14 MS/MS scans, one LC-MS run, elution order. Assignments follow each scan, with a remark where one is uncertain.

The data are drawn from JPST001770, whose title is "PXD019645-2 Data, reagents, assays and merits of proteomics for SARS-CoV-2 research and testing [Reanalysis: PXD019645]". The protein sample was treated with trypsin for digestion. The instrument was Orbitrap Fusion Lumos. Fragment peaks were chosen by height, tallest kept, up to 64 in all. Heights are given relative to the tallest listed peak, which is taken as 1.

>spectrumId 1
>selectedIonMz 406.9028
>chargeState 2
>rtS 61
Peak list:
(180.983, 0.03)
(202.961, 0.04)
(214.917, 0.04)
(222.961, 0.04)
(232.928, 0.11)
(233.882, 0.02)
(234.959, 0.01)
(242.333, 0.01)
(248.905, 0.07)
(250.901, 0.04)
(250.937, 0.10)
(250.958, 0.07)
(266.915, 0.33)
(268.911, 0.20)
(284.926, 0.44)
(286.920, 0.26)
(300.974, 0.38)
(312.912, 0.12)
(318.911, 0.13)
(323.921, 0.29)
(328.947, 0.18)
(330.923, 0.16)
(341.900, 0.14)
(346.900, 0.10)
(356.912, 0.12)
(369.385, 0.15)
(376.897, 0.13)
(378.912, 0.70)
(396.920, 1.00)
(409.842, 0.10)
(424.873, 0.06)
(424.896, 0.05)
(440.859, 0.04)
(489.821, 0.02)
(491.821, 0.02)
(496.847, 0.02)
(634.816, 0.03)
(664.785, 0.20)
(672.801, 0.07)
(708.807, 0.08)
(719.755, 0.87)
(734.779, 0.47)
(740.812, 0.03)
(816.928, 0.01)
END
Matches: none found

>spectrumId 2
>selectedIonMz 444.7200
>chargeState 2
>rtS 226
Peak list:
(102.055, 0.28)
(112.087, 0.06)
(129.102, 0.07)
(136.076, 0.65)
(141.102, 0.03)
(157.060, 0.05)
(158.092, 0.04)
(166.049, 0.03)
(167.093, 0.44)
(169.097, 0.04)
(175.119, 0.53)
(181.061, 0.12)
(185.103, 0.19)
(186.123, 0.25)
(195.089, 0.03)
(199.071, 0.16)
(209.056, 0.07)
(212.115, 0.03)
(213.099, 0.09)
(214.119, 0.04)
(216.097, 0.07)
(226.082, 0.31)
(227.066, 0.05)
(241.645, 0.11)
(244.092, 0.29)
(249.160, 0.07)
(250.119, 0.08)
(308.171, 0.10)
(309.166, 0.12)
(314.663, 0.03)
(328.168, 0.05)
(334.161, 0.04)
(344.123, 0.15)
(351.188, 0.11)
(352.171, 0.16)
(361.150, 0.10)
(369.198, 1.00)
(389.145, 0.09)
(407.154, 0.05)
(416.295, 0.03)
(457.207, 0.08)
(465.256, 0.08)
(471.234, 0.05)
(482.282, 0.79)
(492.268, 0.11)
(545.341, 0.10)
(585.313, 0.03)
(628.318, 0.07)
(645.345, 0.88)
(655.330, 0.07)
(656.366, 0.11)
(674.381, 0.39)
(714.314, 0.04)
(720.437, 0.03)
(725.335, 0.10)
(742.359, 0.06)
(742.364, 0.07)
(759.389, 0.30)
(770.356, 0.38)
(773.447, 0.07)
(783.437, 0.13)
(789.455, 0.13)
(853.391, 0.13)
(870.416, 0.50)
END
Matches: no confident match

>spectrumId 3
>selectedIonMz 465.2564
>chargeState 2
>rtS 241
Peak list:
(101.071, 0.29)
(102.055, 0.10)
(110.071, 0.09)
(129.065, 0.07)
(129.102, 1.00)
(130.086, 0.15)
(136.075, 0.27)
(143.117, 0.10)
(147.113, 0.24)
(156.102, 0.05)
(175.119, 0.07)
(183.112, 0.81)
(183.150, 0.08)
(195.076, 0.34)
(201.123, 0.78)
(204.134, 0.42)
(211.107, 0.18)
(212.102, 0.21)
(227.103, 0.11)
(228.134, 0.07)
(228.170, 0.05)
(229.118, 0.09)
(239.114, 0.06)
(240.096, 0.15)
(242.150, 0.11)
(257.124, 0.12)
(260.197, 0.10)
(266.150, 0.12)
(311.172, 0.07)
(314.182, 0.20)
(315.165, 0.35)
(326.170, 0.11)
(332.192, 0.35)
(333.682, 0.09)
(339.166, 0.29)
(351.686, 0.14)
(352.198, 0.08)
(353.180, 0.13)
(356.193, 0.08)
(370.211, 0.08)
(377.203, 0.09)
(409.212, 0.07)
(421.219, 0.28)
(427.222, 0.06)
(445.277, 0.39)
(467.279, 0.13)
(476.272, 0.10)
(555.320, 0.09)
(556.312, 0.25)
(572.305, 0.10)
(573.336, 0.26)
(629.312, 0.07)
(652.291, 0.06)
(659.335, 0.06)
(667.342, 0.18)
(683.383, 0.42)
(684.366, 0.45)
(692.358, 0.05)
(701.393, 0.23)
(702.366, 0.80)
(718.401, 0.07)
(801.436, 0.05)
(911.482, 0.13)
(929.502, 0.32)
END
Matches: {"EVQQLQGK": "90%"}
Peak identities: 101.071 is imm(Q), 102.055 is a1, 129.102 is y1-H2O, 130.086 is y1-NH3, 147.113 is y1, 201.123 is a2, 204.134 is y2, 211.107 is b2-H2O, 229.118 is b2, 314.182 is y3-H2O, 315.165 is y3-NH3, 332.192 is y3, 339.166 is b3-H2O, 356.193 is int. VQQ, 370.211 is int. QQL, 445.277 is y4, 556.312 is y5-NH3, 573.336 is y5, 684.366 is y6-NH3, 701.393 is y6, 929.502 is prec

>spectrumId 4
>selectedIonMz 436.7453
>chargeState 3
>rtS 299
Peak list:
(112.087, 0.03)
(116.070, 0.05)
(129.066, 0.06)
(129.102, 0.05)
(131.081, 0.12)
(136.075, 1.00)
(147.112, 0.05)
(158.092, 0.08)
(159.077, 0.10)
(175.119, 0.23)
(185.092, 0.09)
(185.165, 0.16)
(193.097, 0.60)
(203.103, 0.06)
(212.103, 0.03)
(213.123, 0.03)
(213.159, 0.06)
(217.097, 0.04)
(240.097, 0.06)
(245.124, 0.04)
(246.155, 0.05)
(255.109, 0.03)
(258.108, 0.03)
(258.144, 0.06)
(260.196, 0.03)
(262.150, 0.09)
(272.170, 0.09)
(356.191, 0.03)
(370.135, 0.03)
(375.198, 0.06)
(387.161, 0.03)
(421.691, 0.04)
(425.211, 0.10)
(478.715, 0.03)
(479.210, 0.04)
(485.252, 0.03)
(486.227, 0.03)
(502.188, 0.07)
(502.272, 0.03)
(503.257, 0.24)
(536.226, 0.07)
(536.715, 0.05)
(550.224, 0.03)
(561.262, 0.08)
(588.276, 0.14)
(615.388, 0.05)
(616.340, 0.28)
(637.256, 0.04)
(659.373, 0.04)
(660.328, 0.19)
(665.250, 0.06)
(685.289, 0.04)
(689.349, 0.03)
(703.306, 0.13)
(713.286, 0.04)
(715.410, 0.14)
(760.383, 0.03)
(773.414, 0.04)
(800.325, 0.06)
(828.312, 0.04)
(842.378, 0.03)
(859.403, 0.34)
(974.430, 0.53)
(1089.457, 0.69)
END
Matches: no peptide assigned

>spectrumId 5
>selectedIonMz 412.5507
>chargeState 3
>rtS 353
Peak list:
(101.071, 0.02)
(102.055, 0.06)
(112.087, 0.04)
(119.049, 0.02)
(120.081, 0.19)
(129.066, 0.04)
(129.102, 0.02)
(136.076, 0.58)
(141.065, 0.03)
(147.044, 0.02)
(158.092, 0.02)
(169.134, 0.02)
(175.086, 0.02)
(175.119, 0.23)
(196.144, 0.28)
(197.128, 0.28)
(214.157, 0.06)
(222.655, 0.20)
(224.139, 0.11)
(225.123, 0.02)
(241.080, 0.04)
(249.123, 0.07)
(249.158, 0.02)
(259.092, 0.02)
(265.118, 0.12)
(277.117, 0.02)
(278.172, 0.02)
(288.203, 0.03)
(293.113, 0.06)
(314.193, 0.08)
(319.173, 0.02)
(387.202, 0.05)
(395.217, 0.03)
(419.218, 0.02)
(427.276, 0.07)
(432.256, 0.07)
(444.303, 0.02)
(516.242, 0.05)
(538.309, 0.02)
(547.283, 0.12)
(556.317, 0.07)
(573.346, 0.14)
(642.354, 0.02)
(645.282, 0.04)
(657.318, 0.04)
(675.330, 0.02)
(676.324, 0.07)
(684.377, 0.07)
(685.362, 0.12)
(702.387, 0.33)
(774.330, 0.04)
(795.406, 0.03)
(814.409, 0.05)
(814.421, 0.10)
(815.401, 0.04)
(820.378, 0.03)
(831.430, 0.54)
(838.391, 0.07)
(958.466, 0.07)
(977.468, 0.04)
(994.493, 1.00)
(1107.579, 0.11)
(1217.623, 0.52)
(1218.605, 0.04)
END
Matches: {"EKFEEERLR": "95%"}
Peak identities: 102.055 is a1, 112.087 is imm(R-NH3), 120.081 is imm(F), 158.092 is y1-NH3, 175.119 is y1, 222.655 is y3^2+, 278.172 is y4-H2O^2+, 288.203 is y2, 387.202 is b3-H2O, 427.276 is y3-NH3, 444.303 is y3, 516.242 is b4-H2O, 556.317 is y4-NH3, 573.346 is y4, 645.282 is b5-H2O, 684.377 is y5-H2O, 685.362 is y5-NH3, 702.387 is y5, 774.330 is b6-H2O, 814.409 is y6-NH3, 831.430 is y6

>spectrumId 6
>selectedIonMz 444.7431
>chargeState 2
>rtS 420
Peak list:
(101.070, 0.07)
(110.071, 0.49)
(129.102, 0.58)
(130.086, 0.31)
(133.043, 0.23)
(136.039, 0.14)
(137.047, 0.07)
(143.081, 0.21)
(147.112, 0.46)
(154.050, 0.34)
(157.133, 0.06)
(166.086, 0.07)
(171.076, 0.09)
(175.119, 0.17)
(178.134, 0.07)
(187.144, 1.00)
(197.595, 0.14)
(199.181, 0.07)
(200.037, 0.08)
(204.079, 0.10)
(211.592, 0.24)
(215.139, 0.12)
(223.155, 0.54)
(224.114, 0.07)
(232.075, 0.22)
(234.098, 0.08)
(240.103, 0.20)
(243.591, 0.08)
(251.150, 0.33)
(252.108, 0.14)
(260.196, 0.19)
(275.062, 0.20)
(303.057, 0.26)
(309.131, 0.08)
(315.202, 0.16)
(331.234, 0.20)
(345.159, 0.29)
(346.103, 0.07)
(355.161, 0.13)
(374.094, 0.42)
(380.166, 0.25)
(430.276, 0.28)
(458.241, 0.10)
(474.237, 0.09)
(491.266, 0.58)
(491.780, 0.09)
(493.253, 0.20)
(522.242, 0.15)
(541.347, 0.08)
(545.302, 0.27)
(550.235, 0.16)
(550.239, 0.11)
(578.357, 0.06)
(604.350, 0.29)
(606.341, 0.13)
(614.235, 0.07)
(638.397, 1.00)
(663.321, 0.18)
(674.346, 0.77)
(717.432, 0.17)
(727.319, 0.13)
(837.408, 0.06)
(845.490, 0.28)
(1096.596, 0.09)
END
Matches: {"TLEDAALR": "65%", "other": "35%"}
Peak identities: 175.119 is y1, 187.144 is a2, 215.139 is b2, 430.276 is y4, 545.302 is y5, 674.346 is y6

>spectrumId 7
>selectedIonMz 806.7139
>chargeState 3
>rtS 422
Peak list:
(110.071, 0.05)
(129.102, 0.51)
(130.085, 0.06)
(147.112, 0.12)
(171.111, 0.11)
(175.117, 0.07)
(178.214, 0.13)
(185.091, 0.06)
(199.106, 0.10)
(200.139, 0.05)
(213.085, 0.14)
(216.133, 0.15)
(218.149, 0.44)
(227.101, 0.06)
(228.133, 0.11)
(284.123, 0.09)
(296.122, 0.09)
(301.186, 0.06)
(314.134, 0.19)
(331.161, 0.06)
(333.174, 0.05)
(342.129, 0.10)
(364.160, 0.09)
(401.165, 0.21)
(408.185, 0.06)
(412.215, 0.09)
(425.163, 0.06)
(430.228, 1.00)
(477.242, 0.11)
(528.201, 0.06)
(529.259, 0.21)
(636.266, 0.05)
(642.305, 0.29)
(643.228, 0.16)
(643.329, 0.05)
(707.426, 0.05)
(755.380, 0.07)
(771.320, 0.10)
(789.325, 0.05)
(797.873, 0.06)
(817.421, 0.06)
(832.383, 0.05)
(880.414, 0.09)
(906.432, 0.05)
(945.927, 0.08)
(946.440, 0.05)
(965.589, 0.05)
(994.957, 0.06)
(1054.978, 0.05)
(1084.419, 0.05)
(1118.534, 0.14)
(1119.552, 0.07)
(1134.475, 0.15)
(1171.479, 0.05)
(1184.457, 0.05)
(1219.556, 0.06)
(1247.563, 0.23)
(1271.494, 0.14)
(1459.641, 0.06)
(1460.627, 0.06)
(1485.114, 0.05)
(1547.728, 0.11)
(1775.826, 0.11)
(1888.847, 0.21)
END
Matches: none found

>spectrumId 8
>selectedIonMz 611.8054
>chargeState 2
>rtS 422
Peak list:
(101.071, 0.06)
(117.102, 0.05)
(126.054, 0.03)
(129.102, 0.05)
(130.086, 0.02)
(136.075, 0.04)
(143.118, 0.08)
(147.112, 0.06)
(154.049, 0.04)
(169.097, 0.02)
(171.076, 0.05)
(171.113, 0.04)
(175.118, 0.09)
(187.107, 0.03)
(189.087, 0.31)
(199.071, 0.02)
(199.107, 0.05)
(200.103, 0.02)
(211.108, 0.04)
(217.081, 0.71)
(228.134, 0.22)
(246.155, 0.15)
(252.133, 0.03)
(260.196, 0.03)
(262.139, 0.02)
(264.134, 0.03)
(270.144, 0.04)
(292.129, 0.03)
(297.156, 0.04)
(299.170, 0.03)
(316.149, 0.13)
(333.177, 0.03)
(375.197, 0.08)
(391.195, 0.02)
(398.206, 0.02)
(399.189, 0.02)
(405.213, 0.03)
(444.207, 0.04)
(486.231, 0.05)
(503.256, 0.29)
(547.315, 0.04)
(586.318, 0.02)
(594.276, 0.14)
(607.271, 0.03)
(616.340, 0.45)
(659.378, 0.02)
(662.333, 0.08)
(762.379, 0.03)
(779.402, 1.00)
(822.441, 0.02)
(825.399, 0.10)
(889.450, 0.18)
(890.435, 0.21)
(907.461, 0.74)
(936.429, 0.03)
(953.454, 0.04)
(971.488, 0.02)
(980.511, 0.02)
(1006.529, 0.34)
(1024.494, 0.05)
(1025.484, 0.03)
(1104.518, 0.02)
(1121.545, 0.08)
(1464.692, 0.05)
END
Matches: {"SEVQYIQEAR": "98%"}
Peak identities: 101.071 is imm(Q), 136.075 is imm(Y), 175.118 is y1, 189.087 is a2, 199.071 is b2-H2O, 217.081 is b2, 228.134 is int. VQ, 246.155 is y2, 264.134 is int. QY-CO, 292.129 is int. QY, 316.149 is b3, 375.197 is y3, 391.195 is int. VQY, 405.213 is int. QYI, 444.207 is b4, 486.231 is y4-NH3, 503.256 is y4, 607.271 is b5, 616.340 is y5, 762.379 is y6-NH3, 779.402 is y6, 889.450 is y7-H2O, 890.435 is y7-NH3, 907.461 is y7, 1006.529 is y8

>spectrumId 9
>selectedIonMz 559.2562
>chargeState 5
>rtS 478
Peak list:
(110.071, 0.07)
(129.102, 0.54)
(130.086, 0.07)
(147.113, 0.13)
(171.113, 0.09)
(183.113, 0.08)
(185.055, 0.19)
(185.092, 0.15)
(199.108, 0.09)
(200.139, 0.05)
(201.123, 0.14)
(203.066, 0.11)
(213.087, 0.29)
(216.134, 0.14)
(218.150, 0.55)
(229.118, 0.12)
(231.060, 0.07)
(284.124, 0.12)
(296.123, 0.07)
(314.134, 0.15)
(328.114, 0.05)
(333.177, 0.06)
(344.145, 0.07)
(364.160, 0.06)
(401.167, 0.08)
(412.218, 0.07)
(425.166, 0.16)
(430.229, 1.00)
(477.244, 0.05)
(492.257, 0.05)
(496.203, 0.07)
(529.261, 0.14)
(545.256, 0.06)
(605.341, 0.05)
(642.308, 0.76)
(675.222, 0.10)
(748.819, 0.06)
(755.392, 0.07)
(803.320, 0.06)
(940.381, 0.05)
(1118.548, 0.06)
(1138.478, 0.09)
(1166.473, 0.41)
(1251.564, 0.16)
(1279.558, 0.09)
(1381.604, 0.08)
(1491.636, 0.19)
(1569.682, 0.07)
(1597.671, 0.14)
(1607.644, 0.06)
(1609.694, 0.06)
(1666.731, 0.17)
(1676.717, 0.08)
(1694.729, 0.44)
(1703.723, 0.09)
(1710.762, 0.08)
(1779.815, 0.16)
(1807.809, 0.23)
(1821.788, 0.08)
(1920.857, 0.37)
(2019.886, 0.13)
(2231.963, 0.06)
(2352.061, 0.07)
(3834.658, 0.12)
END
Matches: unknown

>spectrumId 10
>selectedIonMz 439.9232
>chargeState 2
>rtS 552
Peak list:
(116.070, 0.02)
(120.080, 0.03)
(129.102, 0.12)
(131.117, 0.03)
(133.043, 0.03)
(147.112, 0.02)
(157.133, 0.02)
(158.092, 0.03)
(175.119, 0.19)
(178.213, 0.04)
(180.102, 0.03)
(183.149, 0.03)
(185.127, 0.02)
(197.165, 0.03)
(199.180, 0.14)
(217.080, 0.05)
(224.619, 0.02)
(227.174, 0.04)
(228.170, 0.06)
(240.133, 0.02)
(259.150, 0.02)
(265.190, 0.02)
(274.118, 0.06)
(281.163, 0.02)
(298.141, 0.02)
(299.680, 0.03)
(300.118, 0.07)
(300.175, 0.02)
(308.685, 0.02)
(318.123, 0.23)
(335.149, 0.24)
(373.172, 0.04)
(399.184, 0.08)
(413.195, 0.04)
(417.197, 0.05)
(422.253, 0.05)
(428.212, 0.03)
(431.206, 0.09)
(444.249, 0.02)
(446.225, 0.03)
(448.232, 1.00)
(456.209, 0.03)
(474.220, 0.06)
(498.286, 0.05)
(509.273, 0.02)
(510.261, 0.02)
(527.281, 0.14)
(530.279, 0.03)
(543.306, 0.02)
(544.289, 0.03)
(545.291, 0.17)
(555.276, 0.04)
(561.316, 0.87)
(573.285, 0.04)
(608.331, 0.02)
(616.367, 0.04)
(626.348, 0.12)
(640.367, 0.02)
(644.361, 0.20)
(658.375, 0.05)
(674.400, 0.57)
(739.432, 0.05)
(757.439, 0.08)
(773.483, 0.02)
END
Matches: none found

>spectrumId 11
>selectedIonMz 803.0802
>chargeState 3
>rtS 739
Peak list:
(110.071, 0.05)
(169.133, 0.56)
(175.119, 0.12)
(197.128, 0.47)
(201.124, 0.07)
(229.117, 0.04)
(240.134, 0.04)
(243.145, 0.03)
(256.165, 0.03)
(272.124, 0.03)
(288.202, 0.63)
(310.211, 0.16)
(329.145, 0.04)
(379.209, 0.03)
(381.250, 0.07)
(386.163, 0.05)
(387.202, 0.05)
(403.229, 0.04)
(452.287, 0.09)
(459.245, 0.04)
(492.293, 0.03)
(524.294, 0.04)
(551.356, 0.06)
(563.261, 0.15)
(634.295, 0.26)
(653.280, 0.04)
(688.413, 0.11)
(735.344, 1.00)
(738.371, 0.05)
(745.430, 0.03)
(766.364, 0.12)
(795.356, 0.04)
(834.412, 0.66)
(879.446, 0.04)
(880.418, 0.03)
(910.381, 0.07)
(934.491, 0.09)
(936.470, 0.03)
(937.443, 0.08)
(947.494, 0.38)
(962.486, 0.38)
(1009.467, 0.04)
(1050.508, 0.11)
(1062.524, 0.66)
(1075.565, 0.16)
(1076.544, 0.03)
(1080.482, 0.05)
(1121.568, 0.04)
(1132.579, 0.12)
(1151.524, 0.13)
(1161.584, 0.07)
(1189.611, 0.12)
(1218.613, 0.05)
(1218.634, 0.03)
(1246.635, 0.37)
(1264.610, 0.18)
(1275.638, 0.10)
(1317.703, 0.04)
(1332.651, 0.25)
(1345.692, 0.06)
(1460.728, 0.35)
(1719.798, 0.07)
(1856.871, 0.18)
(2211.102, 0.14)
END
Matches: no confident match

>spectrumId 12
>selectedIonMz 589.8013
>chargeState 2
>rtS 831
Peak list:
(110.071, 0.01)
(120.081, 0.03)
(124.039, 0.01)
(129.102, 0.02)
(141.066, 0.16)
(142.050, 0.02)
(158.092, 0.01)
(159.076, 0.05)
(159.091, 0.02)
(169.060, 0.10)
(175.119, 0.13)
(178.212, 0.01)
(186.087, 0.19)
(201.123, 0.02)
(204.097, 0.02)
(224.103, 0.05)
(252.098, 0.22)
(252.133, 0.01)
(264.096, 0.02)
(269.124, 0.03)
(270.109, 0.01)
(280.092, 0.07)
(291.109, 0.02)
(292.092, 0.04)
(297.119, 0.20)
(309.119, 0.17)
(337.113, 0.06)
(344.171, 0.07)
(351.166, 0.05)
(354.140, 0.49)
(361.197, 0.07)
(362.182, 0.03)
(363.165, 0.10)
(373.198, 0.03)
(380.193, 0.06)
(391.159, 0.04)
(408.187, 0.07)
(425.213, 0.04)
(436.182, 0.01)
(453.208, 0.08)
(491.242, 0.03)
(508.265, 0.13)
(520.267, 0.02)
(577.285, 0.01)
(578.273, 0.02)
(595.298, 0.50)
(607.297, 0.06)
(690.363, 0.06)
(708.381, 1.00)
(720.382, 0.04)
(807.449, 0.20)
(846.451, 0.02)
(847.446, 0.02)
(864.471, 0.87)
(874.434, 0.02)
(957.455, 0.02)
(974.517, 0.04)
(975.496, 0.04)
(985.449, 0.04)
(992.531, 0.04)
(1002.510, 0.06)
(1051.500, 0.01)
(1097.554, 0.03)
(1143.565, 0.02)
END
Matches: no reliable match

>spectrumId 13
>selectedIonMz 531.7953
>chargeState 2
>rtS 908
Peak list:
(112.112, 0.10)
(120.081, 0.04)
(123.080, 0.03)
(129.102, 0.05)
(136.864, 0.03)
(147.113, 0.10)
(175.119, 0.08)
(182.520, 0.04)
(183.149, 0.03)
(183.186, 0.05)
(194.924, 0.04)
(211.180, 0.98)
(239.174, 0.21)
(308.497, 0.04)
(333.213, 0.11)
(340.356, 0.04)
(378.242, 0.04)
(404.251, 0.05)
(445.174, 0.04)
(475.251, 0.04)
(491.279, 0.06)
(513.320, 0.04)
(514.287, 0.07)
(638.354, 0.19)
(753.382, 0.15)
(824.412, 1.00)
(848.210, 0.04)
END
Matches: none found

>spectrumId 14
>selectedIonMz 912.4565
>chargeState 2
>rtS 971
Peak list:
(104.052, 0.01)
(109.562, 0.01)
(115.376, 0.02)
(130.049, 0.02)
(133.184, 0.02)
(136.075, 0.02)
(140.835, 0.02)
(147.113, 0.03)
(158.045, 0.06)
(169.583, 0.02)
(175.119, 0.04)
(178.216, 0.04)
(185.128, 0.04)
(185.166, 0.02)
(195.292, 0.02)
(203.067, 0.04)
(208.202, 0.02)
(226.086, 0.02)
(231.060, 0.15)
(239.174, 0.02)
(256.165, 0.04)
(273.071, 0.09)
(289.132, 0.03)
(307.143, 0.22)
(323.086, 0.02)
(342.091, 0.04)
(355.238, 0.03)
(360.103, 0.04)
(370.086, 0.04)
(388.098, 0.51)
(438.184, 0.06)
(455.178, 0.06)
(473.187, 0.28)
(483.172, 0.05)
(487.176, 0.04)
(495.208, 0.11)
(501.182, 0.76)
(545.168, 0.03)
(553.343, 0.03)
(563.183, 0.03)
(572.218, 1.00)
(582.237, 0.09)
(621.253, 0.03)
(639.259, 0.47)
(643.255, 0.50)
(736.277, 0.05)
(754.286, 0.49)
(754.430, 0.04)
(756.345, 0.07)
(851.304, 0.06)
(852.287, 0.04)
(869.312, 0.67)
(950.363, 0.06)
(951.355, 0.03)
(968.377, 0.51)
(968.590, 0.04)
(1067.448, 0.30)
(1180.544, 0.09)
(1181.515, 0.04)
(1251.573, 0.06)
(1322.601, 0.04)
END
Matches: unassigned